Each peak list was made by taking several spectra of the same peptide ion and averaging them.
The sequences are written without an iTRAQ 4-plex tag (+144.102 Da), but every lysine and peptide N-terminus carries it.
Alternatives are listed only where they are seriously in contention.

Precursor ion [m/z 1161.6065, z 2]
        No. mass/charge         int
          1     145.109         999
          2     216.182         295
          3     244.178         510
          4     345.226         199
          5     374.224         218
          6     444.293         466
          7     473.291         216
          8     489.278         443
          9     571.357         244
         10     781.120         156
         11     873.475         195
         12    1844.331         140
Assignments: 489.278 = y4, 873.475 = y8, 244.178 = b1 +V, 571.357 = b4 +EVV, 216.182 = a1, 345.226 = a2, 444.293 = a3, 145.109 = cleaved tag
Best hit: VEVVTPEEHLGDVIGDLNSR (confidence 0.60) or other (confidence 0.40)

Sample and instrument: The sample is from Arabidopsis thaliana. Fragmentation used: HCD.